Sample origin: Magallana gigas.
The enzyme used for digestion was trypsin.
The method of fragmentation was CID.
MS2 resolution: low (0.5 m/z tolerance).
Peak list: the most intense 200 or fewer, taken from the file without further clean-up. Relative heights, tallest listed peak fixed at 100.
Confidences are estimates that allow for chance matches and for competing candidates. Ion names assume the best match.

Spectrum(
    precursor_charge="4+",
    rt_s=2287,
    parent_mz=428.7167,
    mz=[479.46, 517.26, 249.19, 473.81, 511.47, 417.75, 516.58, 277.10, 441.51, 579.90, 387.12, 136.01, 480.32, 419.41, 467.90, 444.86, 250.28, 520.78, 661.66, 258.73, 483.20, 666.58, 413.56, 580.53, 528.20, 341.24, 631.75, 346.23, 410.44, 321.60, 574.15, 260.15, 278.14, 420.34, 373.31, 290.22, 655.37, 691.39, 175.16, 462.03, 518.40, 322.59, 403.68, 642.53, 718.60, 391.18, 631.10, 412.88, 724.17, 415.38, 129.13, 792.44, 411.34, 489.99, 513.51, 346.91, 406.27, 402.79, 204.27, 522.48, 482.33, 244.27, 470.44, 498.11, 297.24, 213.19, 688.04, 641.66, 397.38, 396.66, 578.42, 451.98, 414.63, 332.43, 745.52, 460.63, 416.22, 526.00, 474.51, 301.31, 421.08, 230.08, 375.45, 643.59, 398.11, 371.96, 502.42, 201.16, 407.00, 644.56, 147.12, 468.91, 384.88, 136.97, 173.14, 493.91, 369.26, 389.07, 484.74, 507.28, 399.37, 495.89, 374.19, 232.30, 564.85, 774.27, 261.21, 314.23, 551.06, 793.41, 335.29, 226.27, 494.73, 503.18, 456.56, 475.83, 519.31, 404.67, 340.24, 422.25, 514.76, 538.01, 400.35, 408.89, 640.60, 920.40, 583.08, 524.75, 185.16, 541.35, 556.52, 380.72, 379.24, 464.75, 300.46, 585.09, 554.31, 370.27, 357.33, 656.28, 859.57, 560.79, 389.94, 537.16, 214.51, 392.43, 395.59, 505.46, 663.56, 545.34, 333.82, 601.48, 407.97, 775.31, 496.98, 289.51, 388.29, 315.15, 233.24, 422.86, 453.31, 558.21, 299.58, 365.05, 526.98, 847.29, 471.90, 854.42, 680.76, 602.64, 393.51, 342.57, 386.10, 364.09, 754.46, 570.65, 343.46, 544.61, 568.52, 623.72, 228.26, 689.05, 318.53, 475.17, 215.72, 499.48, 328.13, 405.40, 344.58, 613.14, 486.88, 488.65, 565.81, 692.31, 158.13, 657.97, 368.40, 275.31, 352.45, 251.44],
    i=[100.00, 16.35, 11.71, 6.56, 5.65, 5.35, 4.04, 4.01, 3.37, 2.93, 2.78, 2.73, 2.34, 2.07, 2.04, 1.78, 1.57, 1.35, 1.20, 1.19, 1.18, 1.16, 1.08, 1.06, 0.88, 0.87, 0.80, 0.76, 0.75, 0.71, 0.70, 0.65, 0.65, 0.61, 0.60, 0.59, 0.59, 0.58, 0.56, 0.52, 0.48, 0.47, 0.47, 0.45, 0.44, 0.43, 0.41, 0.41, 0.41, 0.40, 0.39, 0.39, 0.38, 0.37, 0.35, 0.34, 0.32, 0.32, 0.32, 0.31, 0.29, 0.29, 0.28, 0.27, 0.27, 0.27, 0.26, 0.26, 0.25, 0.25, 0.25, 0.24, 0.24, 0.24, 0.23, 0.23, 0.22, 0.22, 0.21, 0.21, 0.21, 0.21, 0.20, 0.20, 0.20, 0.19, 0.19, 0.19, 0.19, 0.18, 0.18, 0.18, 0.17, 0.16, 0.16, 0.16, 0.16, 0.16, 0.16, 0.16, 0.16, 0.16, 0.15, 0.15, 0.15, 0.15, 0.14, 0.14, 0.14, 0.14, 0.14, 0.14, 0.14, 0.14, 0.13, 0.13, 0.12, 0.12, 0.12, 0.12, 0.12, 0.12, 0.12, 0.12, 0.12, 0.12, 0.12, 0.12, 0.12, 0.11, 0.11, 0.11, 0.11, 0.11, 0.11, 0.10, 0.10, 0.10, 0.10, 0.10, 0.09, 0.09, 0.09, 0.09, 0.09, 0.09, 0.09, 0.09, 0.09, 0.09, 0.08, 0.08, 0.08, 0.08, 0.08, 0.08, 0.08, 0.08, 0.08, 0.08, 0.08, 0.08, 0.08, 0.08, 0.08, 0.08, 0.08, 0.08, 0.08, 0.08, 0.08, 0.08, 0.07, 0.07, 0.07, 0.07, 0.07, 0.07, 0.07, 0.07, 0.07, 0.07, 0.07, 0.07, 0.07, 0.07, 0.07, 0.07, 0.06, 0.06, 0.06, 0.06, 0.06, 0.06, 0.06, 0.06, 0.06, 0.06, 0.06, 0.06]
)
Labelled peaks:
m/z 419.41: y3
m/z 516.58: y4
m/z 511.47: y8++
m/z 579.90: y9++
m/z 387.12: y9+++
m/z 441.51: y10+++
m/z 479.46: y11+++
m/z 517.26: y12+++
m/z 277.10: b2
m/z 249.19: a2
m/z 420.34: y3 13C
Top hit: YINYHYLTKPEDR - 99%
Chemical formula: C79H114N20O23 | Share of listed intensity explained: 70% | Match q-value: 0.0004 | Protein's organism: Magallana gigas | Precursor neutral mass: 1710.838 Da